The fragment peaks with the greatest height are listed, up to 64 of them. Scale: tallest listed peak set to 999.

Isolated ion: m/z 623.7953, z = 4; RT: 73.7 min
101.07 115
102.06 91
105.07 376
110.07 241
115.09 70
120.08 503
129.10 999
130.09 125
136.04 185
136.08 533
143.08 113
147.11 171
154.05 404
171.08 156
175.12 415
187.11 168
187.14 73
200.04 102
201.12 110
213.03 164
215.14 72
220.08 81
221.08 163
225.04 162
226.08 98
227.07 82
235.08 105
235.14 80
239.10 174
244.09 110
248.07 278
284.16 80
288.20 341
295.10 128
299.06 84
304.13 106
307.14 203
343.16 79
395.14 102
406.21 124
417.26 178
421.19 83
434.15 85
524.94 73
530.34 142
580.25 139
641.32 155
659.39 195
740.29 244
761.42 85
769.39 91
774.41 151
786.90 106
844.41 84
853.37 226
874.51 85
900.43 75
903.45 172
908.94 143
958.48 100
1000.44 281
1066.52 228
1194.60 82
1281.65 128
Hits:
- SM[Oxidation]QDVVEDYKSKYEDEINKR | confident, 99%
Modified residues: oxidation on M2
Formula: C105H166N28O40S
Precursor error: -0.6 ppm
Intensity explained: 32%
Bonds covered: 14 of 19
Protein match: Keratin, type II cytoskeletal 1b (KRT77, Q7Z794)
Protein positions: 242-261
Species: Homo sapiens
Residues the ladder does not order: S1-M2, Q3-V5, Y9-K10, N18-K19
Identified fragments: 101.07 [imm(Q)] | 102.06 [imm(E)] | 136.08 [imm(Y)] | 171.08 [b2-CH4SO+] | 175.12 [y1+] | 235.08 [b2+] | 343.16 [QDV internal] | 417.26 [y3+] | 524.94 [y12+++] | 530.34 [y4+] | 641.32 [y10++] | 659.39 [y5+] | 774.41 [y6+] | 786.90 [y12++] | 844.41 [y13++] | 900.43 [y14-NH3++] | 903.45 [y7+] | 908.94 [y14++] | 958.48 [y15++] | 1066.52 [y8+] | 1194.60 [y9+] | 1281.65 [y10+]

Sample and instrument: Sample from Homo sapiens. Recorded for this sample: material: fibroblast cells; treatment: interleukin 1-beta; extract: nuclear protein fraction; method: data-dependent LC-MS/MS, Q Exactive, label-free. Proteolysis: trypsin. Fragment ions were generated by HCD.